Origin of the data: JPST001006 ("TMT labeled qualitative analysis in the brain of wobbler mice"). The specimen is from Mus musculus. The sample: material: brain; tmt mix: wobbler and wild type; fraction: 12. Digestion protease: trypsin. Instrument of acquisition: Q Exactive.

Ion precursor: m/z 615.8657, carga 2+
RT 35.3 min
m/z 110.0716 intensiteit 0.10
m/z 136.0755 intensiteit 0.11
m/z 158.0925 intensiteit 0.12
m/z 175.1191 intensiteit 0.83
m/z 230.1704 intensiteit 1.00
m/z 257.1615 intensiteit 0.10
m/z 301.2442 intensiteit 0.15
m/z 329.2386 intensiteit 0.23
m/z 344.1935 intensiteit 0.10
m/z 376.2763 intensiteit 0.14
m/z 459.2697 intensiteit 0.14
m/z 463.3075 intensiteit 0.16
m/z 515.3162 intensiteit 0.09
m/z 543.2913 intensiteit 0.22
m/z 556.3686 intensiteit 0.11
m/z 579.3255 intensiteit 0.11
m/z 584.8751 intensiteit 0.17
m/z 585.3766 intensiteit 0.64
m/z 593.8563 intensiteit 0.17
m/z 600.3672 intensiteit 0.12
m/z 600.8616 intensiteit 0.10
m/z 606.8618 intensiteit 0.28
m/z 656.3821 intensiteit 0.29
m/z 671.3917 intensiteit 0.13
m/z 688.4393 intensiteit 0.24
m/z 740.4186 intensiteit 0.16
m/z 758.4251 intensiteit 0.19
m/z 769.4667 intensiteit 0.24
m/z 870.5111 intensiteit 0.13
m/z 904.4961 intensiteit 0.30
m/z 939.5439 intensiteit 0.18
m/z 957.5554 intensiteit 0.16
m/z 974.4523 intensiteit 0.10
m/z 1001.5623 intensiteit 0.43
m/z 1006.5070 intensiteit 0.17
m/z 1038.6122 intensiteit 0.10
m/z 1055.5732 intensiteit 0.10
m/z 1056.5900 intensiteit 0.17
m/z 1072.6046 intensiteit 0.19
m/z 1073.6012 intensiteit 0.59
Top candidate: (+229.16)-PSELLTSVR (0.99)
Modified residues: a TMT 6/10/11-plex tag on the N-terminus | Molecular formula: C51[13C]4H96N13[15N]O17 | Theoretical neutral mass: 1229.7182 Da | Mass error: -1.1 ppm | Backbone bonds with an ion: 7 of 8 | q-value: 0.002 | Source protein: Nck-associated protein 1 (Nckap1, P28660) | Organism: Mus musculus | Residues the ladder does not order: S2-E3
Identified fragments:
m/z 110.0716 intensiteit 0.10 "n/a"
m/z 136.0755 intensiteit 0.11 "n/a"
m/z 158.0925 intensiteit 0.12 "y1-NH3"
m/z 175.1191 intensiteit 0.83 "y1"
m/z 230.1704 intensiteit 1.00 "tag ion"
m/z 257.1615 intensiteit 0.10 "y2-NH3"
m/z 301.2442 intensiteit 0.15 "n/a"
m/z 329.2386 intensiteit 0.23 "n/a"
m/z 344.1935 intensiteit 0.10 "y3-NH3"
m/z 376.2763 intensiteit 0.14 "n/a"
m/z 459.2697 intensiteit 0.14 "n/a"
m/z 463.3075 intensiteit 0.16 "n/a"
m/z 515.3162 intensiteit 0.09 "n/a"
m/z 543.2913 intensiteit 0.22 "b3"
m/z 556.3686 intensiteit 0.11 "n/a"
m/z 579.3255 intensiteit 0.11 "n/a"
m/z 584.8751 intensiteit 0.17 "n/a"
m/z 585.3766 intensiteit 0.64 "n/a"
m/z 593.8563 intensiteit 0.17 "n/a"
m/z 600.3672 intensiteit 0.12 "n/a"
m/z 600.8616 intensiteit 0.10 "n/a"
m/z 606.8618 intensiteit 0.28 "p-H2O^2+"
m/z 656.3821 intensiteit 0.29 "b4"
m/z 671.3917 intensiteit 0.13 "n/a"
m/z 688.4393 intensiteit 0.24 "y6"
m/z 740.4186 intensiteit 0.16 "n/a"
m/z 758.4251 intensiteit 0.19 "n/a"
m/z 769.4667 intensiteit 0.24 "b5"
m/z 870.5111 intensiteit 0.13 "b6"
m/z 904.4961 intensiteit 0.30 "y8"
m/z 939.5439 intensiteit 0.18 "b7-H2O"
m/z 957.5554 intensiteit 0.16 "b7"
m/z 974.4523 intensiteit 0.10 "n/a"
m/z 1001.5623 intensiteit 0.43 "n/a"
m/z 1006.5070 intensiteit 0.17 "n/a"
m/z 1038.6122 intensiteit 0.10 "b8-H2O"
m/z 1055.5732 intensiteit 0.10 "n/a"
m/z 1056.5900 intensiteit 0.17 "n/a"
m/z 1072.6046 intensiteit 0.19 "n/a"
m/z 1073.6012 intensiteit 0.59 "n/a"